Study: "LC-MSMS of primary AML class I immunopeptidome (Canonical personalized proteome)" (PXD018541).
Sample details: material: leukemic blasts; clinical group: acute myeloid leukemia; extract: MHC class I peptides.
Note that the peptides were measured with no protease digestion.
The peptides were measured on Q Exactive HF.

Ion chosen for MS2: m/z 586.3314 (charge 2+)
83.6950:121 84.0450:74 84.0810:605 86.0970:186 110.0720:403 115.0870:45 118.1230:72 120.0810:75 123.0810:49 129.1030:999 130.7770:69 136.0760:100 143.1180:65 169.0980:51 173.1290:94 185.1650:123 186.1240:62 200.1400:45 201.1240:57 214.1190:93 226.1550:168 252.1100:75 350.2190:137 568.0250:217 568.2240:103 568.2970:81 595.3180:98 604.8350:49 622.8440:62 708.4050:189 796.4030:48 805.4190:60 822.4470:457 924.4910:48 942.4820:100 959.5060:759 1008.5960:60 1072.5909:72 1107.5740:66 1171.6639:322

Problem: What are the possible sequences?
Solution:
1. VLHNLKERY, 99%

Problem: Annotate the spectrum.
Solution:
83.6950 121 none
84.0450 74 Imm-E-H2O
84.0810 605 Imm-K-NH3
86.0970 186 Imm-L/I
110.0720 403 Imm-H
115.0870 45 none
118.1230 72 none
120.0810 75 none
123.0810 49 none
129.1030 999 none
130.7770 69 none
136.0760 100 Imm-Y
143.1180 65 none
169.0980 51 none
173.1290 94 none
185.1650 123 a2
186.1240 62 none
200.1400 45 none
201.1240 57 none
214.1190 93 none
226.1550 168 none
252.1100 75 int HN
350.2190 137 b3
568.0250 217 none
568.2240 103 none
568.2970 81 none
595.3180 98 y4
604.8350 49 none
622.8440 62 none
708.4050 189 y5
796.4030 48 none
805.4190 60 y6-NH3
822.4470 457 y6
924.4910 48 none
942.4820 100 y7-NH3
959.5060 759 y7
1008.5960 60 none
1072.5909 72 y8
1107.5740 66 none
1171.6639 322 precursor

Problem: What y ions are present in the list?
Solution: y4, y5, y6, y7 and y8.

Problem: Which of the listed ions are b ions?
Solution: b3.

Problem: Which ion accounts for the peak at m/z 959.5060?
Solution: The identity of the m/z 959.5060 peak is y7: the last 7 residues (HNLKERY), charge 1+.